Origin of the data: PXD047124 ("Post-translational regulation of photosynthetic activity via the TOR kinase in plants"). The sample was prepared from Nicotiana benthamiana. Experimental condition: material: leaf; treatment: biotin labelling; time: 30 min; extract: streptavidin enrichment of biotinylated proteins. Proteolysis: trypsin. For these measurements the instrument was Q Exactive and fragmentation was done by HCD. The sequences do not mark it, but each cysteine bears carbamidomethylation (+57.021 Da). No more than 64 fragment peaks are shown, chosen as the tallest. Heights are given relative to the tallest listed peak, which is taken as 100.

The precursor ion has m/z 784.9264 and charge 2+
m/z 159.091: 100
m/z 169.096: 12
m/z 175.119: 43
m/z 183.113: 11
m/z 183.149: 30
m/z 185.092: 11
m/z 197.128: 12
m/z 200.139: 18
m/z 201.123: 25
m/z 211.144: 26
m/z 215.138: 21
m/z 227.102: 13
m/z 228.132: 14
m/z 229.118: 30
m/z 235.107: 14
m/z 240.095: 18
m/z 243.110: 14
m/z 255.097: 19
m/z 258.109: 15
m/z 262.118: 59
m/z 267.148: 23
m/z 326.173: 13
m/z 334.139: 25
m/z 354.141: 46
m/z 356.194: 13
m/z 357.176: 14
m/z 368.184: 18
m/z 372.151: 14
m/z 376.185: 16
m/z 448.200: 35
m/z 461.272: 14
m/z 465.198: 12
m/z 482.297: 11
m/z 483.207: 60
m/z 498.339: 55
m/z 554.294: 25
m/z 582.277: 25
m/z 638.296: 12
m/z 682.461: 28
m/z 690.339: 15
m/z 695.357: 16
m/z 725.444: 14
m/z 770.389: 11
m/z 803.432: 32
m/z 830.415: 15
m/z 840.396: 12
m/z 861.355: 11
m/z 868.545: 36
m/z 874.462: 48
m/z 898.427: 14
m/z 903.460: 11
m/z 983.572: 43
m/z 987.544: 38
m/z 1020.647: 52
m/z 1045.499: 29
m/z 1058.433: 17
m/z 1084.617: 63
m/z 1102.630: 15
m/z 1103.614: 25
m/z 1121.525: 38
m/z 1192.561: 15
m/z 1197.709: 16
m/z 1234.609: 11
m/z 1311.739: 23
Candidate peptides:
#1 EQNLTDWALPLLR - 0.50
#2 EQNLTDWAIPLLR - 0.50
These differ only by I and L, which have the same mass.
Neutral mass: 1567.838 Da
Ion assignments for the leading candidate: 159.091 is immonium W; 175.119 is y1; 240.095 is b2-H2O; 258.109 is b2; 354.141 is b3-H2O; 356.194 is int QNL; 372.151 is b3; 498.339 is y4; 682.461 is y6; 868.545 is y7; 983.572 is y8; 1084.617 is y9; 1197.709 is y10; 1311.739 is y11